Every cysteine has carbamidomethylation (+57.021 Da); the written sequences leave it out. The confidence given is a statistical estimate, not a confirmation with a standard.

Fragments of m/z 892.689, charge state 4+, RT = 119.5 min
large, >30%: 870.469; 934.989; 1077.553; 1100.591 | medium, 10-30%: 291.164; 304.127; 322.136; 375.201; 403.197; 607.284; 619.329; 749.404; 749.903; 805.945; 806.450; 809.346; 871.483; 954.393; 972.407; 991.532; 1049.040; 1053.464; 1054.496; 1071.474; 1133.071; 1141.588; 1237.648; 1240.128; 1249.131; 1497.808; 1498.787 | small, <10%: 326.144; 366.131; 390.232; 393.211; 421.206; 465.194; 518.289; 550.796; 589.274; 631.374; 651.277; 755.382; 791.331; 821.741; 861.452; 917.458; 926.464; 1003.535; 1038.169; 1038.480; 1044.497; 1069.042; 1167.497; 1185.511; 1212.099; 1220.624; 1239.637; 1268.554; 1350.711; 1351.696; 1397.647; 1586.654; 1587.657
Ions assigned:
291.164 → y(3)+
390.232 → y(4)+
518.289 → y(5)+
631.374 → y(6)+
1003.535 → y(10)+
1100.591 → y(11)+
550.796 → y(11)++
1237.648 → y(12)+
619.329 → y(12)++
1497.808 → y(14)+
749.404 → y(14)++
805.945 → y(15)++
870.469 → y(16)++
934.989 → y(17)++
991.532 → y(18)++
1049.040 → y(19)++
1077.553 → y(20)++
1141.588 → y(21)++
1220.624 → y(23)++
1249.131 → y(24)++
322.136 → b(3)+
421.206 → b(4)+
607.284 → b(5)+
809.346 → b(7)+
972.407 → b(8)+
1071.474 → b(9)+
1185.511 → b(11)+
1586.654 → b(15)+
861.452 → y(16)-H2O++
926.464 → y(17)-NH3++
1069.042 → y(20)-NH3++
1133.071 → y(21)-NH3++
1212.099 → y(23)-NH3++
1240.128 → y(24)-H2O++
304.127 → b(3)-H2O+
403.197 → b(4)-H2O+
589.274 → b(5)-H2O+
791.331 → b(7)-H2O+
954.393 → b(8)-H2O+
1053.464 → b(9)-H2O+
1167.497 → b(11)-H2O+
1268.554 → b(12)-H2O+
393.211 → a(4)+
366.131 → SDY internal
465.194 → SDYV internal
749.903 → y(14)++ iso1
806.450 → y(15)++ iso1
1587.657 → b(15)+ iso1
Likeliest peptide: YGTVWSDYVGGTQGDLEEIFLHPGESVIQVSGK
Assignment confidence: 0.99
Molecular formula: C161H239N39O53
Residues whose order the peaks leave open: Y1-T3, S6-D7, F20-L21, G24-V27, S31-K33

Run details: Experimental condition: strain: C57BL/6J; material: feces; treatment: 20% casein protein diet. Digested with trypsin. Which instrument and fragmentation? Q Exactive HF and HCD.